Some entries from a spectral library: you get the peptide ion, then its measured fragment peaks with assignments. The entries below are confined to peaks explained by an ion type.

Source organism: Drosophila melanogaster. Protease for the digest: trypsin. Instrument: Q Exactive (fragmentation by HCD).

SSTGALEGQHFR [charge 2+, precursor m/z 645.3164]
101.071 / 29.7 [Q immonium],
102.055 / 37.6 [E immonium],
110.072 / 95.4 [H immonium],
120.081 / 26.0 [F immonium],
129.066 / 36.7 [GA internal],
131.082 / 22.9 [TG-CO internal],
147.076 / 28.3 [a2],
157.061 / 34.5 [b2-H2O],
159.076 / 53.0 [TG internal],
175.071 / 25.6 [b2],
175.119 / 86.6 [y1],
212.103 / 27.2 [TGA-H2O internal],
230.113 / 39.6 [TGA internal],
258.108 / 23.1 [b3-H2O],
315.130 / 23.2 [b4-H2O],
322.187 / 24.2 [y2],
459.247 / 21.0 [y3],
773.368 / 100.0 [y6],
886.452 / 82.9 [y7],
957.491 / 22.3 [y8],
1014.511 / 64.3 [y9]
Posterior probability: 99%